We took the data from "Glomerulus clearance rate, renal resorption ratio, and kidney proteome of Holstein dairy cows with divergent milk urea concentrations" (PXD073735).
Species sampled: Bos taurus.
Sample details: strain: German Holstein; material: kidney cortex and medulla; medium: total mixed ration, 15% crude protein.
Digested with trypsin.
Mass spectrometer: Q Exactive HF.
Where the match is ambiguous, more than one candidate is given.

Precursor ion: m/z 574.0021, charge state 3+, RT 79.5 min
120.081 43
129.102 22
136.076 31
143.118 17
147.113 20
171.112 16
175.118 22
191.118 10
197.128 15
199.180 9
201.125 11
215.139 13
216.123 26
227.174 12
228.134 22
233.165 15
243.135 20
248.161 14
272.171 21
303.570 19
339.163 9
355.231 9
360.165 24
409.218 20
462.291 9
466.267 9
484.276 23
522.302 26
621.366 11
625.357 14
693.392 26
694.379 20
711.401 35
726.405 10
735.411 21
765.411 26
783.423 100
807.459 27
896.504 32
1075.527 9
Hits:
#1 QLLELNLLGTYTLTK (99%)
Modifications: none
Formula: C79H134N18O24
Protein match: L-fucose dehydrogenase (HSD17B14, Q9MYP6)
Protein's organism: Bos taurus
Precursor neutral mass: 1718.984 Da
Annotation: y1 at 147.113; y2 at 248.161; y4 at 462.291; y5 at 625.357; y6 at 726.405; y7 at 783.423; y8 at 896.504; b3 at 355.231; b4 at 484.276; b6 at 711.401; y1-H2O at 129.102; y7-H2O at 765.411; b4-H2O at 466.267; b6-H2O at 693.392; b6-NH3 at 694.379; b7-NH3 at 807.459; int. LG-CO at 143.118; int. LG at 171.112; int. TL-H2O at 197.128; int. LL-CO at 199.180; int. TL at 215.139; int. LL at 227.174; int. LN at 228.134; int. LE at 243.135; immonium Y at 136.076